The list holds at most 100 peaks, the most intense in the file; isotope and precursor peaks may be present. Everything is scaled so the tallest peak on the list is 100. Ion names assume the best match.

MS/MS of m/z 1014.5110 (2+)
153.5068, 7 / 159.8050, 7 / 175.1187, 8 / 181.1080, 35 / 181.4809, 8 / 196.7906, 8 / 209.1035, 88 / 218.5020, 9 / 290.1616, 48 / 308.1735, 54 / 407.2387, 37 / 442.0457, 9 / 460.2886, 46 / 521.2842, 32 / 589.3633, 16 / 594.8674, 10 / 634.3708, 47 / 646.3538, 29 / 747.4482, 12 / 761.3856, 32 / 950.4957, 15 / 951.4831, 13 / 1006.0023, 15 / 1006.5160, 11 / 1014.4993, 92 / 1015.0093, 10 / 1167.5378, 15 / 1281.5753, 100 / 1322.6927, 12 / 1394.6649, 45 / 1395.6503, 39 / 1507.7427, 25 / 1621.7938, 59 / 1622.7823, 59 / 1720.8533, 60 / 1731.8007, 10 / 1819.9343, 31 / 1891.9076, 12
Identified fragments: 175.1187 [y1], 460.2886 [y4], 646.3538 [y6], 761.3856 [y7], 1167.5378 [y10], 1281.5753 [y11], 1394.6649 [y12], 1507.7427 [y13], 1621.7938 [y14], 1720.8533 [y15], 1819.9343 [y16], 209.1035 [b2], 308.1735 [b3], 407.2387 [b4], 521.2842 [b5], 634.3708 [b6], 747.4482 [b7], 290.1616 [b3-H2O], 181.1080 [a2], 1006.0023 [parent-NH3++]
Top candidate: HAVVNLINYQDDADLATR (99%)
Calculated monoisotopic mass: 2027.0072 Da
Matched intensity: 70%
Bond coverage: 11 of 17
Residues whose order the peaks leave open: H1-A2, Y9-D11, A13-D14, L15-T17

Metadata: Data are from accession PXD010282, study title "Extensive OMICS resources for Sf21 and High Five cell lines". Species in the dataset: Spodoptera frugiperda and Trichoplusia ni. Experimental condition: strain: High Five; material: cells; extract: tryptic peptides, high pH reversed-phase prefractionated; method: MaxQuant Andromeda peak list, HCD FTMS. The peptides come from proteins digested with trypsin. Processing: isotope clusters collapsed and converted to charge 1; other peaks left as measured.